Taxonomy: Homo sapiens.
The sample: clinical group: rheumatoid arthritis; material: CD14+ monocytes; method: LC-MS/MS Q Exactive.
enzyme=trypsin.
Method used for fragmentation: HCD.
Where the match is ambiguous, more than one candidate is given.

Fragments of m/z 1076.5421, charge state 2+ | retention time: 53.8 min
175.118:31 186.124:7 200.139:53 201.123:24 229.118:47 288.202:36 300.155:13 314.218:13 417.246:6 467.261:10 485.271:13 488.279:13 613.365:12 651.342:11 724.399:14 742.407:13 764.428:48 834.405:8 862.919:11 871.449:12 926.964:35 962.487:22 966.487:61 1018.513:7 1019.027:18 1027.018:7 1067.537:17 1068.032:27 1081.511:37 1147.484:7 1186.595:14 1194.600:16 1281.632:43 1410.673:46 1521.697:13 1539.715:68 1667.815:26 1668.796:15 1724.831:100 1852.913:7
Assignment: N(+0.98)LAKGKEESLDSDLYAELR
Match confidence: 99%
PTMs: deamidation on N1
Elemental formula: C92H150N24O35
Precursor error: +0.0 ppm
Bonds covered: 17 of 18
Protein: Platelet basic protein (PPBP, P02775)
Location: 44-62
Taxon: Homo sapiens
Measured neutral mass: 2151.070 Da
Stretches of unproven order: S12-D13
Assignments: y15 1724.831, y13 1539.715, y8 966.487, AK internal 200.139, y6 764.428, b2 229.118, y12 1410.673, y11 1281.632, y9 1081.511, y2 288.202, y16²⁺ 926.964, y1 175.118, precursor-NH3²⁺ 1068.032, y14 1667.815, a2 201.123, y17²⁺ 962.487, y18²⁺ 1019.027, precursor-H2O²⁺ 1067.537, y10 1194.600, b7-H2O 724.399, b11 1186.595, y13-H2O 1521.697, b7 742.407, y4 488.279, KGK internal 314.218, b5 485.271, b3 300.155, b8 871.449, b6 613.365, y5 651.342, y15²⁺ 862.919, b5-H2O 467.261, y14²⁺ 834.405, KG internal 186.124, y16 1852.913, y3 417.246